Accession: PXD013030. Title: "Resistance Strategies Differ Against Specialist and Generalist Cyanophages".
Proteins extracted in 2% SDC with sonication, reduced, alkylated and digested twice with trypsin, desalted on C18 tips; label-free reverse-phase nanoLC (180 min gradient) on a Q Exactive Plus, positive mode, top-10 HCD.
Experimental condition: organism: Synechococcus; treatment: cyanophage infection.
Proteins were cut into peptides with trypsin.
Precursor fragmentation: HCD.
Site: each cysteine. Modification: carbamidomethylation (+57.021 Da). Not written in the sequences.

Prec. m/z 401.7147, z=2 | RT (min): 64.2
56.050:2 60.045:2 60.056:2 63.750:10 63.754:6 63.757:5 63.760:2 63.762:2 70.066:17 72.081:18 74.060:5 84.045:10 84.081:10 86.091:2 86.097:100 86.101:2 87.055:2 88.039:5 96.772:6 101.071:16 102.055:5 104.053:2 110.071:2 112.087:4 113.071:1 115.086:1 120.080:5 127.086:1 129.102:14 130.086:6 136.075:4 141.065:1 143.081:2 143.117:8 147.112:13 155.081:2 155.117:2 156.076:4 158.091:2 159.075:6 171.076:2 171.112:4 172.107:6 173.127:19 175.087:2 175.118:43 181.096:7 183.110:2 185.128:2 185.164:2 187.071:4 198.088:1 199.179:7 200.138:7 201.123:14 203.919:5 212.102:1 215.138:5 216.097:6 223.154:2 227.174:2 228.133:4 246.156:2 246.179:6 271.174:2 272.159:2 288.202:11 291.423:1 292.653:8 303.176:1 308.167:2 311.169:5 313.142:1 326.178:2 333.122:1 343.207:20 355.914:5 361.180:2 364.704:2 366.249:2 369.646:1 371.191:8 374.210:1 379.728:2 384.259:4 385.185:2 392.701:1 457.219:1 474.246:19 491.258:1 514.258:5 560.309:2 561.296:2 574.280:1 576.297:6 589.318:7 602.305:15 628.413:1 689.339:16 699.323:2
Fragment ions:
175.118: y1 +R
246.156: y2 +A
343.207: y3 +P
474.246: y4 +M
602.305: y5 +Q
689.339: y6 +S
201.123: b2 +LS
158.091: y1-17
326.178: y3-17
457.219: y4-17
183.110: b2-18
311.169: b3-18
173.127: a2
198.088: int. SQ-18
216.097: int. SQ
60.045: Imm-S
70.066: Imm-P
84.045: Imm-Q-17
86.097: Imm-L/I
101.071: Imm-Q
104.053: Imm-M
112.087: Imm-R-17
Peptide: LSQMPAR (prob. 99%)
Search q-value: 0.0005 | Neutral mass: 801.415 Da